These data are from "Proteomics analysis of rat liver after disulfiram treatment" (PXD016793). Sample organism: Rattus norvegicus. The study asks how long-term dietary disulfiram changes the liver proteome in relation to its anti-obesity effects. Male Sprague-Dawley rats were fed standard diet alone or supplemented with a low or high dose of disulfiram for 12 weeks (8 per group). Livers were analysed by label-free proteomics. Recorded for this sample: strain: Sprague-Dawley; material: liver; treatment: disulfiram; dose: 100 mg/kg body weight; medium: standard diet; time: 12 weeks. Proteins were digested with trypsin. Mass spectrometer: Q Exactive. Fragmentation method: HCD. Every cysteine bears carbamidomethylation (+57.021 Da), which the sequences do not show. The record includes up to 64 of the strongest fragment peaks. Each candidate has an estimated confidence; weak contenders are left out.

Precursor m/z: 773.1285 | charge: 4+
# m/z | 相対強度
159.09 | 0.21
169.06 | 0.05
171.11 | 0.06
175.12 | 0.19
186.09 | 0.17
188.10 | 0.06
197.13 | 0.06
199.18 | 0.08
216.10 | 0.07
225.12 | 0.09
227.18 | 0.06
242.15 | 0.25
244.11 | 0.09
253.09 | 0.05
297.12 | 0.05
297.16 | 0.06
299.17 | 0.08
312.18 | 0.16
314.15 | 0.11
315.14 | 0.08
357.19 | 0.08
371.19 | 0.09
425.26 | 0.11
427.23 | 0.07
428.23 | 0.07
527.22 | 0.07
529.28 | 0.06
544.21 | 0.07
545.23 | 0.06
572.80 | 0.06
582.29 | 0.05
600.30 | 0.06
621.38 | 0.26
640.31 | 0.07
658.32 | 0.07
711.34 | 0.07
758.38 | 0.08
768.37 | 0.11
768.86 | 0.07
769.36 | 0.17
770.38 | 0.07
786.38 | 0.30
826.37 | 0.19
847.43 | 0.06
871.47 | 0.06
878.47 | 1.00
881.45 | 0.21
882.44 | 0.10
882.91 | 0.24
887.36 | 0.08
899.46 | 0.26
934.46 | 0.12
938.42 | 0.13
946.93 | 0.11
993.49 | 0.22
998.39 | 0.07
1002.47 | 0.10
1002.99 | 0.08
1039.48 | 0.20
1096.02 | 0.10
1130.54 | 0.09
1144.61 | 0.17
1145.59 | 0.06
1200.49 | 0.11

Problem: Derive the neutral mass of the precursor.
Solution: Computed: 3088.485 Da. Method: (m/z − 1.00728) × 4.

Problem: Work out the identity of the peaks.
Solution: imm(W) at 159.09; int(LG) at 171.11; y1 at 175.12; int(GQ) at 186.09; int(PV) at 197.13; int(LL-CO) at 199.18; b2-NH3 at 225.12; int(LL) at 227.18; b2 at 242.15; int(GW) at 244.11; int(HD) at 253.09; int(LGQ) at 299.17; y2 at 312.18; int(GQQ) at 314.15; int(AGW) at 315.14; int(GWL) at 357.19; b3 at 371.19; y3 at 425.26; int(LGQQ) at 427.23; int(AGWL) at 428.23; b6-H2O at 582.29; b6 at 600.30; y5 at 621.38; y12^2 at 711.34; a7 at 758.38; b7-H2O at 768.37; y13^2 at 768.86; b7-NH3 at 769.36; b7 at 786.38; y14^2 at 826.37; a8 at 871.47; y7 at 878.47; b8-H2O at 881.45; y15^2 at 882.91; b8 at 899.46; y16-NH3^2 at 938.42; y16^2 at 946.93; y8 at 993.49; y18^2 at 1039.48; y19^2 at 1096.02; y9 at 1130.54

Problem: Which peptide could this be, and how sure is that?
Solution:
#1 LQETAGWLLGQQLDDGSFHDPCPVIHR [secure]

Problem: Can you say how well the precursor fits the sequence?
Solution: Calculated m/z: 773.1279; error: +0.8 ppm.

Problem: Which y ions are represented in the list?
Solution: y1, y2, y3, y5, y7, y8, y9, y12, y13, y14, y15, y16, y18 and y19.

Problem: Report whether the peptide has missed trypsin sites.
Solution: Zero missed sites.